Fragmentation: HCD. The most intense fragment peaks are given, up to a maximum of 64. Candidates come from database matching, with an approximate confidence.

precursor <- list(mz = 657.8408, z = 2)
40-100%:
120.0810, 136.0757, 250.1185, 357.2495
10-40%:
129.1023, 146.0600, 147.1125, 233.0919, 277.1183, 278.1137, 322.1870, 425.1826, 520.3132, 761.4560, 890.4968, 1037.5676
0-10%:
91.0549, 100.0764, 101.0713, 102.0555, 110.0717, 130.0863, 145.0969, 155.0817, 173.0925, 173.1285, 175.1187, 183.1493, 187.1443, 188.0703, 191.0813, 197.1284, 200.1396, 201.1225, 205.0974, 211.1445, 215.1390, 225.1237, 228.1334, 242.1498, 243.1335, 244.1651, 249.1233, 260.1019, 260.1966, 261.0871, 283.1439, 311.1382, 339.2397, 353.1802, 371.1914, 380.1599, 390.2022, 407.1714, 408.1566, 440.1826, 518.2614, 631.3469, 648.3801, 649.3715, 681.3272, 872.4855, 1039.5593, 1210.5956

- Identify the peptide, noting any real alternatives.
  NYFEIQYPLK (0.99)

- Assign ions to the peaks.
  147.1125 y1+ | 260.1966 y2+ | 357.2495 y3+ | 520.3132 y4+ | 761.4560 y6+ | 890.4968 y7+ | 1037.5676 y8+ | 278.1137 b2+ | 425.1826 b3+ | 129.1023 y1-H2O+ | 130.0863 y1-NH3+ | 339.2397 y3-H2O+ | 631.3469 y5-NH3+ | 872.4855 y7-H2O+ | 260.1019 b2-H2O+ | 261.0871 b2-NH3+ | 407.1714 b3-H2O+ | 408.1566 b3-NH3+ | 250.1185 a2+ | 183.1493 internal PL-CO | 211.1445 internal PL | 215.1390 internal EI-CO | 225.1237 internal EI-H2O | 242.1498 internal IQ | 243.1335 internal EI | 249.1233 internal FE-CO | 277.1183 internal FE | 283.1439 internal YF-CO | 311.1382 internal YF | 353.1802 internal EIQ-H2O | 371.1914 internal EIQ | 390.2022 internal FEI | 440.1826 internal YFE | 518.2614 internal FEIQ | 101.0713 immonium Q | 102.0555 immonium E | 120.0810 immonium F | 136.0757 immonium Y

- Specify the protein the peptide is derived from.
  Leucyl-cystinyl aminopeptidase (LNPEP, Q9UIQ6), residues 406 to 415.